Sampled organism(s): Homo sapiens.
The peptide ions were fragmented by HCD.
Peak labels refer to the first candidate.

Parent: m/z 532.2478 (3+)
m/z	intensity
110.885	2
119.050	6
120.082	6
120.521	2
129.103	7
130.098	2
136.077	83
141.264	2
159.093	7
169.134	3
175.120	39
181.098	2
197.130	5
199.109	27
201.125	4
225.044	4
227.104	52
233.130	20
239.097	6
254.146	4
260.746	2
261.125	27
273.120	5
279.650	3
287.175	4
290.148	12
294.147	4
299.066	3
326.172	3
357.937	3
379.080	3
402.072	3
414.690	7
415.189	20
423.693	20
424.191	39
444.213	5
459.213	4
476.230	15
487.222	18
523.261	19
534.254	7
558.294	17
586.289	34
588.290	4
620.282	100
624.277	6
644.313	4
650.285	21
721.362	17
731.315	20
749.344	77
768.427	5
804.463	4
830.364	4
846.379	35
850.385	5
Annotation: 175.120 [y1 +R]; 290.148 [y2 +D]; 476.230 [y3 +W]; 620.282 [y5 +SG]; 846.379 [y7 +PE]; 423.693 [y7++]; 197.130 [b2 +VP]; 326.172 [b3 +E]; 586.289 [b5 +PY]; 749.344 [b6 +Y]; 273.120 [y2-NH3]; 731.315 [y6-H2O]; 414.690 [y7-H2O++]; 169.134 [a2]; 558.294 [a5]; 721.362 [a6]; 199.109 [int PE-CO]; 227.104 [int PE]; 233.130 [int PY-CO]; 261.125 [int PY]; 424.191 [int PYY]; 487.222 [int PEPY]; 650.285 [int PEPYY]; 136.077 [imm Y]; 159.093 [imm W]
Proposed peptides:
1) VPEPYYPESGWDR, 0.99
PTMs: none
Theoretical neutral mass: 1593.7100 Da
Precursor mass error: +7.3 ppm
From protein: Complex I assembly factor TIMMDC1, mitochondrial (TIMMDC1, Q9NPL8)
Organism: Homo sapiens
Neutral mass: 1593.722 Da